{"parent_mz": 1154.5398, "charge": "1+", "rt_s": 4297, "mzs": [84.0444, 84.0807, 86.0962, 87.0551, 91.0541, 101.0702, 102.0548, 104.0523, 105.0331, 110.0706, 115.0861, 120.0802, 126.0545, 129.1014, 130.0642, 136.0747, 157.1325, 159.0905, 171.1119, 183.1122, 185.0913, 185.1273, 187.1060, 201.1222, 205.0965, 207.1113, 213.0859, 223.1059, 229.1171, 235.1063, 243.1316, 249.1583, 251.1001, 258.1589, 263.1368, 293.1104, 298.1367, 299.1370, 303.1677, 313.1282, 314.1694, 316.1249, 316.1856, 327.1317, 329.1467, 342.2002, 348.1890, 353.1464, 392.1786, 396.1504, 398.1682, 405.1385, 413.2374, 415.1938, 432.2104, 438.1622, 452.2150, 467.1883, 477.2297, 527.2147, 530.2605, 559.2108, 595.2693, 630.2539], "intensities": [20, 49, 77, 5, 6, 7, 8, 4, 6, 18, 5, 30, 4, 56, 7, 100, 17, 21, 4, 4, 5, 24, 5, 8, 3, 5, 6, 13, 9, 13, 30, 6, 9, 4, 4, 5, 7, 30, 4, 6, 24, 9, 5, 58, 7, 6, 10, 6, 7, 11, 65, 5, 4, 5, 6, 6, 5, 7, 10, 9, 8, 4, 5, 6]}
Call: YYALEVSYF
Confidence: 90%
Elemental formula: C58H75N9O16
Source protein: COP9 signalosome complex subunit 5 (COPS5, Q92905)
Location: 221-229
Species: Homo sapiens
Observed mass: 1153.533 Da
Order not shown by the fragments: L4-S7, Y8-F9
Ion assignments:
329.1467 y2
327.1317 b2
398.1682 b3
299.1370 a2
314.1694 internal ALE
342.2002 internal LEV
348.1890 internal YAL
413.2374 internal ALEV
84.0444 Imm-E-H2O
86.0962 Imm-L/I
102.0548 Imm-E
120.0802 Imm-F
136.0747 Imm-Y

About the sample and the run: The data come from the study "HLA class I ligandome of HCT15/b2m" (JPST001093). The analysed material came from Homo sapiens. No protease step here; the peptides were measured undigested. Spectrometer: Q Exactive.